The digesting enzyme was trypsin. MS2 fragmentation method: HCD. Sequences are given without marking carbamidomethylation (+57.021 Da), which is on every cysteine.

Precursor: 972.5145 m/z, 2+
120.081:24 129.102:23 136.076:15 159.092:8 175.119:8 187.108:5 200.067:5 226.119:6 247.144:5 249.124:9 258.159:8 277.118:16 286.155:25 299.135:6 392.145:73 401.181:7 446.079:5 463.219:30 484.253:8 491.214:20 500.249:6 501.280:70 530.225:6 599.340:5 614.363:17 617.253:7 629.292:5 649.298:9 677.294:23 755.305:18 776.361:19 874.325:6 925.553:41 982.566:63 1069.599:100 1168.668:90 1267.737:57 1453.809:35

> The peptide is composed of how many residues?
Number of residues: 17.

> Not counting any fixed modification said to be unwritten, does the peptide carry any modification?
Modifications to report: none.

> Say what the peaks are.
175.119 (y1); 501.280 (y4); 614.363 (y5); 925.553 (y8); 982.566 (y9); 1069.599 (y10); 1168.668 (y11); 1267.737 (y12); 1453.809 (y13); 277.118 (b2); 392.145 (b3); 491.214 (b4); 677.294 (b5); 776.361 (b6); 258.159 (y2-H2O); 484.253 (y4-NH3); 249.124 (a2); 463.219 (a4); 649.298 (a5); 187.108 (internal VS); 226.119 (internal PQ); 286.155 (internal VW); 401.181 (internal DVW); 500.249 (internal DVWV); 530.225 (internal EDVW); 120.081 (F immonium); 159.092 (W immonium)

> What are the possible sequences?
1. FEDVWVVSGPLTLPQTR [99%]

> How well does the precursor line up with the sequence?
Calculation gives m/z 972.5149, hence an error of -0.4 ppm.

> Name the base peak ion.
Peak m/z 1069.599 -> y10: the last 10 residues (SGPLTLPQTR), charge 1+.

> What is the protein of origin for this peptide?
Nuclease EXOG, mitochondrial (EXOG, Q9Y2C4, Homo sapiens), residues 189 to 205.